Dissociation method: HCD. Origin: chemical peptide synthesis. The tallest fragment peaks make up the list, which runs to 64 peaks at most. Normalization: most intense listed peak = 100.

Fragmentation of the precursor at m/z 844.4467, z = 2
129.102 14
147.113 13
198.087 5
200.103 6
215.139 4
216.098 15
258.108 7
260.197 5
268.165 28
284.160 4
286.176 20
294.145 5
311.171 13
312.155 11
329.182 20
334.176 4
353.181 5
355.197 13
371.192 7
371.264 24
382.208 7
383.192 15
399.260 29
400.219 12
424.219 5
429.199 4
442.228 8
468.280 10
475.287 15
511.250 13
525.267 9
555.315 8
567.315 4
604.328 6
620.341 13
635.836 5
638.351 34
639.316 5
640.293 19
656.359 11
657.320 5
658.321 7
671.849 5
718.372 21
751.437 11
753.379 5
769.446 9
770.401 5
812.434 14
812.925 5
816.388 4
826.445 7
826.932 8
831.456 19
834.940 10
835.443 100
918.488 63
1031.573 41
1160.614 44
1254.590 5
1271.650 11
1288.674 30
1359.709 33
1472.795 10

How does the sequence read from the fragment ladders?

The precursor appears at m/z 844.4467 with charge 2+; its neutral mass is 1686.879 Da.

y series read C-terminus first; origin at water plus a proton (19.018):
y1 147.113: +128.095 = K
y2 260.197: +113.084 = L/I
y4 475.287: +215.090 = a gap, perhaps N + T, or Q + S
y5 604.328: +129.041 = E
y6 718.372: +114.044 = N
y7 831.456: +113.084 = L/I
y8 918.488: +87.032 = S
y9 1031.573: +113.085 = L/I
y10 1160.614: +129.041 = E
y11 1288.674: +128.060 = Q
y12 1359.709: +71.035 = A
y13 1472.795: +113.086 = L/I
How far from the last y ion to MH+? 215.09 = a gap, perhaps N + T, or Q + S

The b ladder begins at 1.007 (a proton) and is read from the N-terminus:
b2 216.098: +215.091 = a gap, perhaps N + T, or Q + S
b3 329.182: +113.084 = L/I
b4 400.219: +71.037 = A
b6 657.320: +257.101 = a gap, perhaps A + W, or C(+57.02) + P, or E + Q
b7 770.401: +113.081 = L/I

Combined: {215.091}LAQELSLNE{215.090}LK. These steps give only the mass of each gap. Each L may be isoleucine.

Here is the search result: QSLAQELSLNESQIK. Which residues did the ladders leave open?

215.091: QS, 215.091 by calculation
215.090: SQ, 215.091 by calculation
Its calculated mass is 1686.879 Da, and the precursor gives 1686.879.

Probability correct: 99%
Marked peaks: 147.113 -> y1; 260.197 -> y2; 475.287 -> y4; 604.328 -> y5; 718.372 -> y6; 831.456 -> y7; 918.488 -> y8; 1031.573 -> y9; 1160.614 -> y10; 1288.674 -> y11; 1359.709 -> y12; 1472.795 -> y13; 216.098 -> b2; 329.182 -> b3; 400.219 -> b4; 657.320 -> b6; 770.401 -> b7; 129.102 -> y1-H2O; 1271.650 -> y11-NH3; 635.836 -> y11-H2O++; 671.849 -> y12-NH3++; 198.087 -> b2-H2O; 311.171 -> b3-H2O; 312.155 -> b3-NH3; 382.208 -> b4-H2O; 383.192 -> b4-NH3; 511.250 -> b5-NH3; 639.316 -> b6-H2O; 640.293 -> b6-NH3; 753.379 -> b7-NH3; 835.443 -> precursor-H2O++; 200.103 -> internal-AQ; 258.108 -> internal-QE; 353.181 -> internal-QEL-H2O; 371.192 -> internal-QEL; 442.228 -> internal-LAQE